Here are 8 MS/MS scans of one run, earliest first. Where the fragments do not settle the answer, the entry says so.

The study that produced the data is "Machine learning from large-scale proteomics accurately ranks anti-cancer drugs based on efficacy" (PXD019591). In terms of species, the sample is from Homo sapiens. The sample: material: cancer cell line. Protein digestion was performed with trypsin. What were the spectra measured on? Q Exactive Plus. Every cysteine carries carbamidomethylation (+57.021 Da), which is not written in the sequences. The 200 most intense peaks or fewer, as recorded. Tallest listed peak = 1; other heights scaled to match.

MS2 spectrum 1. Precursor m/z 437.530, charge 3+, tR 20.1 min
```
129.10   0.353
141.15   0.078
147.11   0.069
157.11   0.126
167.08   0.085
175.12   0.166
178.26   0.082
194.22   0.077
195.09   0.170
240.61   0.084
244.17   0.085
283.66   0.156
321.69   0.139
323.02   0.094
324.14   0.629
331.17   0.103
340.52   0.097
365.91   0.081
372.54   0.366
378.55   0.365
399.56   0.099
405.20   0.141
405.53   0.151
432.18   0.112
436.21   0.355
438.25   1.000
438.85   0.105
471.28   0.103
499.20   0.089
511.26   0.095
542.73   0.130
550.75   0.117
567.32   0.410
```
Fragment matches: y1 +R at 175.12; y5 at 567.32; b2^2 +RR at 157.11; b3^2 +S[+79.9663] at 240.61
Interpretation: RRS[+79.9663]PS[+79.9663]PPPTR
ID confidence: very likely, 85%
Mods: phosphorylation on S3 and phosphorylation on S5
Protein: Serine/arginine repetitive matrix protein 1 (SRRM1, Q8IYB3)
Observed mass: 1309.568 Da

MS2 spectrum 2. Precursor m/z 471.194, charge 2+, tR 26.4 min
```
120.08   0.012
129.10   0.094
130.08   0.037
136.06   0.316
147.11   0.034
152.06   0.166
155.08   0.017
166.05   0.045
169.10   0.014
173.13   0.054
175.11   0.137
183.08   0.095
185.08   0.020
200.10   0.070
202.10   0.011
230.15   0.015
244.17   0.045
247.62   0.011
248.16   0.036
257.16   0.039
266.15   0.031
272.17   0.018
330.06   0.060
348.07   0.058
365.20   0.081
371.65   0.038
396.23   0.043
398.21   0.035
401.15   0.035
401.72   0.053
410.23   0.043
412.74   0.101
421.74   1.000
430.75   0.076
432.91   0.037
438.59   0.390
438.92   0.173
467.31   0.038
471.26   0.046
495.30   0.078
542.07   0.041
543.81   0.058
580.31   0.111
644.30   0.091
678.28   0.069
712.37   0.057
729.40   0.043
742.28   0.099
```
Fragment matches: y1 +K at 147.11; y2 +P at 244.17; y6 at 742.28; y6^2 at 371.65; b2 +AQ at 200.10; y1-H2O at 129.10; y1-NH3 at 130.08; y6-H3PO4 at 644.30; y6-CH4SO at 678.28; b2-NH3 at 183.08
Interpretation: AQPS[+79.9663]M[+15.9949]SPK
ID confidence: toss-up, 45%
Could also be: AQPSM[+15.9949]S[+79.9663]PK [toss-up, 40%]
The site of the modification is ambiguous.
Protein: Cytoplasmic 60S subunit biogenesis factor ZNF622 (ZNF622, Q969S3)
Observed mass: 940.373 Da

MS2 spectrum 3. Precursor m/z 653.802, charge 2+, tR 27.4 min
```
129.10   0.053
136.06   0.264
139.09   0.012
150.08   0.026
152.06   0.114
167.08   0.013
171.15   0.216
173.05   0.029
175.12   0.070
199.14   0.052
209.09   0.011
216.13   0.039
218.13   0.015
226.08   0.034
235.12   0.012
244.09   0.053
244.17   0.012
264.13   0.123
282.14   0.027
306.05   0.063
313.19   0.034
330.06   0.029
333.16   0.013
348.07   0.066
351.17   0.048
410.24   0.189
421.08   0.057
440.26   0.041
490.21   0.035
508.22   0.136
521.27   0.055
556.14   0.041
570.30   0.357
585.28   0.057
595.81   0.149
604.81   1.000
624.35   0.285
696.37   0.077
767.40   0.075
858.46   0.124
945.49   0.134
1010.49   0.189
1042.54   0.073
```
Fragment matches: y1 +R at 175.12; y4 +PPA at 440.26; y6 +PS at 624.35; y8 +PH at 858.46; y9 +S at 945.49; y10 +P at 1042.54; y11^2 +P at 570.30; b2-H3PO4 at 167.08; b3-H3PO4 at 264.13; b4-H3PO4 at 351.17; b6-H3PO4 at 585.28; precursor-H3PO4^2 at 604.81; int(PH) at 235.12; int(PPS) at 282.14
Interpretation: S[+79.9663]PPSPHPSPPAR
ID confidence: near certain, 99%
Mods: phosphorylation on S1
Protein: Centlein (CNTLN, Q9NXG0)
Observed mass: 1305.589 Da

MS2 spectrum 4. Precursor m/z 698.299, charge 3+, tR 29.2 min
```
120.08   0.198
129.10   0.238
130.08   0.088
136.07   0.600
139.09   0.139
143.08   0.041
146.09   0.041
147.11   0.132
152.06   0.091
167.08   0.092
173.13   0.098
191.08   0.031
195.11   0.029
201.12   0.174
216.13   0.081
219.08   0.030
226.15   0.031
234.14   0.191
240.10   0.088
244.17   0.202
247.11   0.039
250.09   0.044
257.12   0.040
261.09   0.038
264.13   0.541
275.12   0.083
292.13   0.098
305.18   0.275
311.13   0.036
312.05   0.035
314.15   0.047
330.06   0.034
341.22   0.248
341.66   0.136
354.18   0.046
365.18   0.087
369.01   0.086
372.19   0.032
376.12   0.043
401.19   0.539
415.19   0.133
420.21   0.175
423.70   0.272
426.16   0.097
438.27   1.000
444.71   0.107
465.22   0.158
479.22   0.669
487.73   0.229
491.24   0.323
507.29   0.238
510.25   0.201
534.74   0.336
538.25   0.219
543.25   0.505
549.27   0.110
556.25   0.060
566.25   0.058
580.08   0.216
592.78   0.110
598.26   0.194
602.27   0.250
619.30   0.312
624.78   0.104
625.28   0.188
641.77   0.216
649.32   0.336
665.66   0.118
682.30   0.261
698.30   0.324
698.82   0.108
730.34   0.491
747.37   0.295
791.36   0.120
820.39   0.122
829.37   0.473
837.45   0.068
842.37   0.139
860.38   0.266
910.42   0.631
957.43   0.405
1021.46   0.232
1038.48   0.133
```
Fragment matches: y1 +K at 147.11; y2 +S at 234.14; y3 +A at 305.18; y4 +D at 420.21; y5 +A at 491.24; y6 +Q at 619.30; y7 +Q at 747.37; y8 +Y at 910.42; y9 +Q at 1038.48; y1-H2O at 129.10; y1-NH3 at 130.08; y2-H2O at 216.13; y6-NH3 at 602.27; y7-NH3 at 730.34; y7-H2O^2 at 365.18; y9-NH3 at 1021.46; b2-H3PO4 at 167.08; b3-H3PO4 at 264.13; b4-H3PO4 at 401.19; b5-H3PO4 at 538.25; b6-H3PO4 at 625.28; b7-H3PO4 at 682.30; b7-H3PO4^2 at 341.66; b8-H3PO4 at 829.37; b8-H3PO4^2 at 415.19; b9-H3PO4 at 957.43; b9-H3PO4^2 at 479.22; b10-H3PO4^2 at 543.25; b11-H3PO4^2 at 624.78; int(PP) at 195.11; int(QQ) at 257.12; int(HH) at 275.12; int(QY) at 292.13; immonium F at 120.08
Interpretation: S[+79.9663]PPHHSGFQQYQQADASK
ID confidence: near certain, 99%
Mods: phosphorylation on S1
Protein: Nonsense-mediated mRNA decay factor SMG7 (SMG7, Q92540)
Observed mass: 2091.875 Da

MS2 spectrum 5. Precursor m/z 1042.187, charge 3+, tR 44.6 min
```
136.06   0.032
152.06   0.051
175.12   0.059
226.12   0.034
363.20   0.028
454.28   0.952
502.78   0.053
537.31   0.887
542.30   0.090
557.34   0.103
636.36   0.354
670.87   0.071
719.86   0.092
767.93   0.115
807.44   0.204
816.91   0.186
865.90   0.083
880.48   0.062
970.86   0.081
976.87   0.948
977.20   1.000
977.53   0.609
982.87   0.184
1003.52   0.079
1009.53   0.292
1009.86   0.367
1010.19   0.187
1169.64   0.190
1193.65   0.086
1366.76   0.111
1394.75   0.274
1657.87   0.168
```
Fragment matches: y1 +R at 175.12; y5 at 557.34; y8^2 +PPR at 454.28; y15^2 at 865.90; b6 at 542.30; b9 +PPA at 807.44; b13 at 1169.64; b15 +PQ at 1394.75; y10-H3PO4^2 at 537.31; y12-H3PO4^2 at 636.36; y13-H3PO4^2 at 719.86; y15-H3PO4^2 at 816.91; b3-H2O at 226.12; b18-H3PO4 at 1657.87; a15 at 1366.76; precursor-H3PO4^3 at 1009.53; int(PPAP) at 363.20; precursor-H3PO4^3 isotope at 1009.86; precursor-H3PO4^3 2nd isotope at 1010.19
Interpretation: AATAARPPAPPPAPQPPS[+79.9663]PTPS[+79.9663]PPRPTLAR
ID confidence: very likely, 85%
Mods: phosphorylation on S18 and phosphorylation on S22
Protein: Proline-rich AKT1 substrate 1 (AKT1S1, Q96B36)
Observed mass: 3123.539 Da

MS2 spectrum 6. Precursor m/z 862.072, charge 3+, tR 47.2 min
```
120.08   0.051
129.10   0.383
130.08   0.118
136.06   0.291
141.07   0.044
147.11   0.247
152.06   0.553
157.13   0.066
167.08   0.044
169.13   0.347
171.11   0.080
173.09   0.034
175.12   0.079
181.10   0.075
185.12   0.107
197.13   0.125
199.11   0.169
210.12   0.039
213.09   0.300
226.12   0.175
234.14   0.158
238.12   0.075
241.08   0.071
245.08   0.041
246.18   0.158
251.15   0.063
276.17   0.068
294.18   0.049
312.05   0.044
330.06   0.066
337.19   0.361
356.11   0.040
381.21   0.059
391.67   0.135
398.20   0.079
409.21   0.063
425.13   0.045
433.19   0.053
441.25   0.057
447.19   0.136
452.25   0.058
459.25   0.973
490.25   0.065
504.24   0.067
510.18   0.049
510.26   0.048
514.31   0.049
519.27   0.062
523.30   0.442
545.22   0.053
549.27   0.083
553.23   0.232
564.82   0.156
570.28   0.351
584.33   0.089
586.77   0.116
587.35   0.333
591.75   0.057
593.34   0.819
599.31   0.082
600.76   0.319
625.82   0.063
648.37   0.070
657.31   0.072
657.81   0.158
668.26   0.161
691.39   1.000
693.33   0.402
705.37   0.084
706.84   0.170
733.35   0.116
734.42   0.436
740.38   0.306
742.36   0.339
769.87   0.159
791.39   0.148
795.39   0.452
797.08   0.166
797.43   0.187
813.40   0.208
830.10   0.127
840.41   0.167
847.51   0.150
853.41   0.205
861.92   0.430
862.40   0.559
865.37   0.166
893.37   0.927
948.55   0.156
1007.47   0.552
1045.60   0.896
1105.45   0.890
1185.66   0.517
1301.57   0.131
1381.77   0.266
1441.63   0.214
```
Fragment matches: y1 +K at 147.11; y2 +S at 234.14; y4 +PQ at 459.25; y5 +K at 587.35; y5^2 at 294.18; y6 +F at 734.42; y7 +I at 847.51; y8 +T at 948.55; y9 +P at 1045.60; y9^2 at 523.30; y13^2 at 740.38; b5 at 668.26; b7 +PQ at 893.37; b7^2 at 447.19; b9 +PD at 1105.45; b9^2 at 553.23; b11 +PV at 1301.57; y1-H2O at 129.10; y1-NH3 at 130.08; y3-NH3^2 at 173.09; y4-H2O at 441.25; y9-H2O^2 at 514.31; y10-H3PO4^2 at 564.82; y11-H3PO4 at 1185.66; y11-H3PO4^2 at 593.34; y13-H3PO4^2 at 691.39; y15-H3PO4^2 at 797.43; b5-H3PO4 at 570.28; b7-H3PO4 at 795.39; b7-H3PO4^2 at 398.20; b9-H3PO4 at 1007.47; b9-H3PO4^2 at 504.24; b13-H3PO4 at 1441.63; a2 at 157.13; a7 at 865.37; int(PV-CO) at 169.13; int(PT-H2O) at 181.10; int(PV) at 197.13; int(PT) at 199.11; int(PD) at 213.09; int(PQ) at 226.12; int(FK) at 276.17; int(PDPV) at 409.21; immonium F at 120.08
Interpretation: IACRS[+79.9663]PQPDPVGT[+79.9663]PTIFKPQSK
ID confidence: near certain, 99%
Mods: phosphorylation on S5 and phosphorylation on T13
Protein: Proliferation marker protein Ki-67 (MKI67, P46013)
Observed mass: 2583.194 Da

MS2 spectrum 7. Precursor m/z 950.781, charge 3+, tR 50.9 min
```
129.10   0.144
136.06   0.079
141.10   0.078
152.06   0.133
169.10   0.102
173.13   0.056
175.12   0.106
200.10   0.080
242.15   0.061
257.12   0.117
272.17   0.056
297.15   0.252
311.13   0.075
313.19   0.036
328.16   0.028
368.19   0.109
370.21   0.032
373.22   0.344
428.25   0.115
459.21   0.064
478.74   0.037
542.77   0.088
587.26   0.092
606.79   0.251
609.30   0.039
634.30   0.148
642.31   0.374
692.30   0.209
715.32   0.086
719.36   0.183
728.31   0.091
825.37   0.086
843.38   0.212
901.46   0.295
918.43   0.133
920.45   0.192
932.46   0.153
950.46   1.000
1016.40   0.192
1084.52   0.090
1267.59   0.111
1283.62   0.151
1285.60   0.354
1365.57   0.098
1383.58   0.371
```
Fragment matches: y1 +R at 175.12; y3 +PT at 373.22; y9 at 1016.40; y13 at 1383.58; y13^2 at 692.30; b4 at 459.21; b5 +Q at 587.26; b6 +Q at 715.32; b7 +Q at 843.38; b9 +LQ at 1084.52; b11 +QA at 1283.62; y9-H3PO4 at 918.43; y13-H3PO4 at 1285.60; y13-H2O at 1365.57; b7-H2O at 825.37; a2 at 173.13; int(AP-CO) at 141.10; int(AP) at 169.10; int(QA) at 200.10; int(QL) at 242.15; int(QQ) at 257.12; int(PAQ) at 297.15; int(QAL) at 313.19; int(QQA) at 328.16; int(APAQ) at 368.19; int(QQL) at 370.21
Interpretation: ISEEQQQLQQALAPAQASSNSST[+79.9663]PTR
ID confidence: toss-up, 45%
Could also be: ISEEQQQLQQALAPAQASSNS[+79.9663]STPTR [long shot, 20%]; ISEEQQQLQQALAPAQASSNSS[+79.9663]TPTR [long shot, 15%]
The site of the modification is ambiguous.
Protein: Golgin subfamily A member 4 (GOLGA4, Q13439)
Observed mass: 2849.321 Da

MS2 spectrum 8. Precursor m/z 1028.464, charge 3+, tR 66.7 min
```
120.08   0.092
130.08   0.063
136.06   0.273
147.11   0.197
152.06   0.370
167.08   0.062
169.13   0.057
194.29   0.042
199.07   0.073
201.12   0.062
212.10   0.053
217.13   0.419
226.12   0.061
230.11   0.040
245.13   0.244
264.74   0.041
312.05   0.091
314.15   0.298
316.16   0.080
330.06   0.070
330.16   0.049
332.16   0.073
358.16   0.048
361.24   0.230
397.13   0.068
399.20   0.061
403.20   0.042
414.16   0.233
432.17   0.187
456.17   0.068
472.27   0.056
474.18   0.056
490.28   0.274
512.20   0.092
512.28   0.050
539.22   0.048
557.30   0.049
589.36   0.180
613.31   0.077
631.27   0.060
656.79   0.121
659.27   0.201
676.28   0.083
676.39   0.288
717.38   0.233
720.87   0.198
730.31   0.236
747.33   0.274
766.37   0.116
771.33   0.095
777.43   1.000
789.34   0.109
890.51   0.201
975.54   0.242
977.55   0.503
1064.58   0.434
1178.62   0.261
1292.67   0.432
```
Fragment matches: y1 +K at 147.11; y3 +TL at 361.24; y4 +E at 490.28; y5 +V at 589.36; y6 +S at 676.39; y7 +T at 777.43; y8 +I at 890.51; y9 +S at 977.55; y10 +S at 1064.58; y11 +N at 1178.62; y12 +N at 1292.67; b4 at 432.17; b6 +PF at 676.28; b7 +A at 747.33; y1-NH3 at 130.08; y4-H2O at 472.27; b2-NH3 at 199.07; b4-H2O at 414.16; b5-NH3 at 512.20; b6-NH3 at 659.27; b7-NH3 at 730.31; int(SI) at 201.12; int(PF-CO) at 217.13; int(PF) at 245.13; int(PFA) at 316.16; int(VET) at 330.16; immonium F at 120.08
Interpretation: QSTDPFATSSTDPFS[+79.9663]AANNSSITSVETLK
ID confidence: toss-up, 45%
Could also be: QSTDPFATSS[+79.9663]TDPFSAANNSSITSVETLK [long shot, 15%]; QSTDPFATS[+79.9663]STDPFSAANNSSITSVETLK [long shot, 15%]; QSTDPFATSST[+79.9663]DPFSAANNSSITSVETLK [long shot, 10%]
The site of the modification is ambiguous.
Protein: Epidermal growth factor receptor substrate 15 (EPS15, P42566)
Observed mass: 3082.370 Da